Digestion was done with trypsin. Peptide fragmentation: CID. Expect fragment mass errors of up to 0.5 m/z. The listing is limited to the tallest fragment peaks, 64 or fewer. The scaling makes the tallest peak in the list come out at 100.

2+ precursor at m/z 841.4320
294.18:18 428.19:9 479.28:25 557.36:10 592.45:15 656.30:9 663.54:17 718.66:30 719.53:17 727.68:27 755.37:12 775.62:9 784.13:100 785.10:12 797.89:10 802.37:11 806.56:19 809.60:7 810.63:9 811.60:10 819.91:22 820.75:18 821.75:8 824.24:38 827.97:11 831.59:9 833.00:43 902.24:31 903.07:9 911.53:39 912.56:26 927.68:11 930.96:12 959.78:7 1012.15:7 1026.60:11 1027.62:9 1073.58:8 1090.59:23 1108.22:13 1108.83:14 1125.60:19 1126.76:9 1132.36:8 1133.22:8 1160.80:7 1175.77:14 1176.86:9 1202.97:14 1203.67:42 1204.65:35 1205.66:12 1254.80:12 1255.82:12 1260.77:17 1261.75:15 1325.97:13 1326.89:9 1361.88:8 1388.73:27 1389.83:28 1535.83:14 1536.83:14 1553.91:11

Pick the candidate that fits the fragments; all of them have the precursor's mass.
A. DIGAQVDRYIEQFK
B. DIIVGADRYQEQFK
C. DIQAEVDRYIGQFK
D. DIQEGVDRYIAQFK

Candidate C, DIQAEVDRYIGQFK.

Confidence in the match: 99%
Annotation: 294.18 y2+, 428.19 b4+, 479.28 y4+, 557.36 b5+, 592.45 y5+, 656.30 b6+, 663.54 y11++, 727.68 y12++, 755.37 y6+, 784.13 y13++, 911.53 y7+, 912.56 y7+ iso1, 1026.60 y8+, 1027.62 y8+ iso1, 1073.58 b9-NH3+, 1090.59 b9+, 1125.60 y9+, 1126.76 y9+ iso1, 1203.67 b10+, 1204.65 b10+ iso1, 1254.80 y10+, 1260.77 b11+, 1261.75 b11+ iso1, 1388.73 b12+, 1389.83 b12+ iso1, 1535.83 b13+, 1536.83 b13+ iso1